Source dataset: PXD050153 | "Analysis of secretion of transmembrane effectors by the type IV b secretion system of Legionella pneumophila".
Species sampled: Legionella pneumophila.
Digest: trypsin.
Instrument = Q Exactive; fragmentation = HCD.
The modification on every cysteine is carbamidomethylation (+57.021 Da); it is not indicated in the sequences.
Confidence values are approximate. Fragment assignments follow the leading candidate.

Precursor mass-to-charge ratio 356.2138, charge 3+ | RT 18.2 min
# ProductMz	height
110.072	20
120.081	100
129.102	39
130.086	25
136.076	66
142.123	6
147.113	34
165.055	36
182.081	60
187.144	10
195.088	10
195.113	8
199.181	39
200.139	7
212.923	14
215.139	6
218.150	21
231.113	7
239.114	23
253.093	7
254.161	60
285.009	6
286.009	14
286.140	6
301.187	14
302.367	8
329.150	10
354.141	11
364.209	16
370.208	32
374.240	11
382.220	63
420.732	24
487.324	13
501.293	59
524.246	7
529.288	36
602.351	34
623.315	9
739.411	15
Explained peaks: 110.072 (imm(H)); 129.102 (y1-H2O+); 130.086 (y1-NH3+); 147.113 (y1+); 199.181 (a2+); 200.139 (y2-H2O+); 218.150 (y2+); 286.140 (internal DLG); 354.141 (internal THD); 370.208 (y7++); 374.240 (y4+); 420.732 (y8++); 487.324 (y5+); 602.351 (y6+); 739.411 (y7+)
Peptide call: LITHDLGVAK
Conf.: 99%
Formula: C48H83N13O14; Error: +1.2 ppm; Measured neutral mass: 1065.620 Da; Specificity: one end was not made by the enzyme; Order not fixed by the main ion series: G7-V8